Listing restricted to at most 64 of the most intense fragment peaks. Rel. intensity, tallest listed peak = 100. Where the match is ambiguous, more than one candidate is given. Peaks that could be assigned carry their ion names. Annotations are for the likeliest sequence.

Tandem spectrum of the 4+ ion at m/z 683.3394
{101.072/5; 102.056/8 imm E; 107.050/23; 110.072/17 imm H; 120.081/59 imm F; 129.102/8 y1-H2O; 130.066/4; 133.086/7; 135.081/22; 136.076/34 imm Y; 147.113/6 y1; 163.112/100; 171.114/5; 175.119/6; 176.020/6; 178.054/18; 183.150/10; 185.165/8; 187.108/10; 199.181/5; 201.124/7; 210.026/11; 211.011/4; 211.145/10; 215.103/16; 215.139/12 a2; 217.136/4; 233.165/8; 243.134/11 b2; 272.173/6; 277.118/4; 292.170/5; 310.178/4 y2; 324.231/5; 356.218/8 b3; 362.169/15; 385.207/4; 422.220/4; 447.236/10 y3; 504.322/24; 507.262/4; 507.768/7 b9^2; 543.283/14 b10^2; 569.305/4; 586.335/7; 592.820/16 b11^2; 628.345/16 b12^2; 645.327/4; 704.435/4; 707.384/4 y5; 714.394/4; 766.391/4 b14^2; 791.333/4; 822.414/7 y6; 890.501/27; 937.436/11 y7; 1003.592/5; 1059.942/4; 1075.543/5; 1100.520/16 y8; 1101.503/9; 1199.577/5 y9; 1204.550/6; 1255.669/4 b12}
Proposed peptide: LELVHHGPMAVAFEVYDDFLHYK 0.99
Mods: none; Calculated mass: 2729.3312 Da; Share of listed intensity explained: 39%; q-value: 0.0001; Organism: Homo sapiens

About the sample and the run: Origin (species): Homo sapiens. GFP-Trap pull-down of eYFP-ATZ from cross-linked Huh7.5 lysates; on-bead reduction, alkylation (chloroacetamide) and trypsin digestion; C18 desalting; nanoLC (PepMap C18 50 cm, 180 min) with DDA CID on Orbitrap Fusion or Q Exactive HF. Conditions of this sample: strain: Huh7.5; material: hepatoma cells; treatment: transfected with eYFP-ATZ; extract: GFP-Trap pull-down of eYFP-ATZ. Protein cleavage by trypsin. Dissociation method: HCD.